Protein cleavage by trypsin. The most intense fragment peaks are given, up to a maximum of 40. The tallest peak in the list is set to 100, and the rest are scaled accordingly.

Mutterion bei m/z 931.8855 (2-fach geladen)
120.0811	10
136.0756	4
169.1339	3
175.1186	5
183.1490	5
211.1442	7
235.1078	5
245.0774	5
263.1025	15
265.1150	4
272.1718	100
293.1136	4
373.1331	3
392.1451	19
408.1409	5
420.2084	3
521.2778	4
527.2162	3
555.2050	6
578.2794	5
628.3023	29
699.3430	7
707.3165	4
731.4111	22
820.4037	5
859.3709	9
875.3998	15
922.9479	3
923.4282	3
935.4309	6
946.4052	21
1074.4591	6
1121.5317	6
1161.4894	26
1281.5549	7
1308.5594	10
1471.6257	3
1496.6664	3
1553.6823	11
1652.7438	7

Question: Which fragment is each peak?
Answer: 120.0811 = imm(F) | 136.0756 = imm(Y) | 175.1186 = y1 | 235.1078 = a2 | 245.0774 = int DE | 263.1025 = b2 | 272.1718 = y2 | 293.1136 = int EY | 392.1451 = b3 | 408.1409 = int DEY | 527.2162 = a4 | 555.2050 = b4 | 628.3023 = y6 | 699.3430 = y7 | 859.3709 = y8 | 946.4052 = y9 | 1074.4591 = y10 | 1161.4894 = y11 | 1308.5594 = y12 | 1471.6257 = y13

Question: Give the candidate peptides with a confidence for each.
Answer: FDEYFSQSC[Carbamidomethyl]APGSDPR
ID confidence: 99%
Also possible: n/a
Another precursor seems to contribute: LPVGSQC[Carbamidomethyl]SVDLESASGEK, 2+, precursor 931.94. Ions: 211.1442 = b2 | 420.2084 = y4 | 578.2794 = y6 | 707.3165 = y7 | 820.4037 = y8 | 935.4309 = y9 | 1121.5317 = y11 | 1281.5549 = y12 | 1652.7438 = y16